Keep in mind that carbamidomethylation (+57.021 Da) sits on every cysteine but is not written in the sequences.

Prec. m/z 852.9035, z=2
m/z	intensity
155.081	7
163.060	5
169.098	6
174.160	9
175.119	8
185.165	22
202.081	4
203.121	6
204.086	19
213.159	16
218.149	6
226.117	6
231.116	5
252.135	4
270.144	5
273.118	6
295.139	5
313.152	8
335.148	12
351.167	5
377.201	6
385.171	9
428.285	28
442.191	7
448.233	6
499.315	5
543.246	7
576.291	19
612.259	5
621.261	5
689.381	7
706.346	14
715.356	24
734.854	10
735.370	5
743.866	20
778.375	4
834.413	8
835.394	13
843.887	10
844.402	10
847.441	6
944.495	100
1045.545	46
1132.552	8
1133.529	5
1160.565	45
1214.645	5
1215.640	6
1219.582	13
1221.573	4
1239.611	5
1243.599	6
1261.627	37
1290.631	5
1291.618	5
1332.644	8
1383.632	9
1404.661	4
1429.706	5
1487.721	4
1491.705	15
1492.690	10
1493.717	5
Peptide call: MSGPATDTPSAIQICR - 99%
Modifications: only the fixed ones; Precursor mass error: -2.7 ppm; Share of listed intensity explained: 58%; Species: Cricetulus griseus; Observed mass: 1703.792 Da
Fragment matches:
  155.081 internal-GP
  169.098 internal-PA
  175.119 y1+
  226.117 internal-GPA
  252.135 internal-PAT-H2O
  270.144 internal-PAT
  313.152 internal-SGPA
  335.148 y2+
  385.171 internal-PATD
  448.233 y3+
  576.291 y4+
  689.381 y5+
  706.346 y13-H2O++
  715.356 y13++
  734.854 y14-H2O++
  743.866 y14++
  778.375 y15-H2O++
  843.887 precursor-H2O++
  847.441 y7+
  944.495 y8+
  1045.545 y9+
  1160.565 y10+
  1243.599 y11-H2O+
  1261.627 y11+
  1332.644 y12+
  1429.706 y13+

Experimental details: The sample was sourced from Cricetulus griseus. The sample: strain: CHO-K1 (monoclonal antibody producing); material: cells; medium: SFM-II; treatment: temperature shift to 31 °C. The proteins underwent trypsin digestion. These are HCD spectra acquired on Orbitrap Eclipse.